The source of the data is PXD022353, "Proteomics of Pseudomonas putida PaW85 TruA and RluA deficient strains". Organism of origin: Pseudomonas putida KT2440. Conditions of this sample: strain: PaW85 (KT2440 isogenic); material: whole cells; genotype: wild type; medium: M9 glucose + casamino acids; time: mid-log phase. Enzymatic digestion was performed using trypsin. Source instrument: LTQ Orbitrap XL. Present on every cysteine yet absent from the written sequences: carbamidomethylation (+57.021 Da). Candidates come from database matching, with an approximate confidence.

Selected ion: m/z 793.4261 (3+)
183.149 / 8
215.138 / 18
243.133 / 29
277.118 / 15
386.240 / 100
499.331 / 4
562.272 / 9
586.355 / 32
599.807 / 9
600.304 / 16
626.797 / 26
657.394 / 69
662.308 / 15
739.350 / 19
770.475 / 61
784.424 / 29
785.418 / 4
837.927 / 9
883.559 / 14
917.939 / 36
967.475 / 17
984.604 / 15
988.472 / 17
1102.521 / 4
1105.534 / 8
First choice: IEAGKAYNFEEAATLLASLPAAK
Reliability: very high
Molecular formula: C108H172N26O34; Calculated mass: 2377.2529 Da; Matched intensity: 74%; Cleavages seen: 11 of 22
Identified fragments: 386.240 -> y4, 499.331 -> y5, 586.355 -> y6, 657.394 -> y7, 770.475 -> y8, 883.559 -> y9, 984.604 -> y10, 243.133 -> b2, 562.272 -> b10(2+), 626.797 -> b11(2+), 662.308 -> b12(2+), 1105.534 -> b10-H2O, 739.350 -> b14-H2O(2+), 215.138 -> a2, 277.118 -> int. FE